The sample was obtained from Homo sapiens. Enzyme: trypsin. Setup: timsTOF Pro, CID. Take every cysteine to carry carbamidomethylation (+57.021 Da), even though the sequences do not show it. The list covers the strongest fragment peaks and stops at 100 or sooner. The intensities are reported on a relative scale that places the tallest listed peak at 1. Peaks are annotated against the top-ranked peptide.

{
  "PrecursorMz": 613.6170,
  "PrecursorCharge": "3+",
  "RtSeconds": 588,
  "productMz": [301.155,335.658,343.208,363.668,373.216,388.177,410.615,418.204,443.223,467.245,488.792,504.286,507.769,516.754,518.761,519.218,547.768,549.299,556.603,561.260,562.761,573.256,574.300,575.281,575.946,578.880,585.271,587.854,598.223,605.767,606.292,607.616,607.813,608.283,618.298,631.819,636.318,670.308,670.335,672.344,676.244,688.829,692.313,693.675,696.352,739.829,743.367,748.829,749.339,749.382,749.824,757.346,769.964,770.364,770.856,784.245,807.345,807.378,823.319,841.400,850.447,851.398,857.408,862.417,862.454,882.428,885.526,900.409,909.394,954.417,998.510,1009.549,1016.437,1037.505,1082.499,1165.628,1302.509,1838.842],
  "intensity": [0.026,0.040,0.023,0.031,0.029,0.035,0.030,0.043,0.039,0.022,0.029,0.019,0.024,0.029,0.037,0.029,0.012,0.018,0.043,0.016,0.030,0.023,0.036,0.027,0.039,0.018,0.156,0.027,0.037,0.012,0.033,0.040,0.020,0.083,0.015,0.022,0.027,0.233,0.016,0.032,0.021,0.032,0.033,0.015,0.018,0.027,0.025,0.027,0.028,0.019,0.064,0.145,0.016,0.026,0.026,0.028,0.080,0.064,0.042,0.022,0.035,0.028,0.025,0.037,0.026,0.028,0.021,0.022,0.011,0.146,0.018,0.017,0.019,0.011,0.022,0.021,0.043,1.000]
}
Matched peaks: 343.208 y_3 +PAR, 573.256 y_5 +DD, 670.308 y_6 +P, 335.658 y_6^2, 757.346 y_7 +S, 443.223 y_8^2 +K, 516.754 y_9^2 +F, 862.417 y_15^2, 301.155 b_3 +N(+0.98)GK, 692.313 b_6 +YDL, 807.345 b_7 +D, 954.417 b_8 +F, 1082.499 b_9 +K, 585.271 b_10^2 +S, 748.829 b_13^2 +PDD, 739.829 b_13-H2O^2, 607.616 precursor-H2O^3, 1838.842 precursor
Leading candidate: N(+0.98)GKYDLDFKSPDDPAR
Probability correct: 98%
Monoisotopic mass: 1837.8483 Da
Error: -10.4 ppm
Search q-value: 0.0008
Protein: Beta-enolase (ENO3, P13929)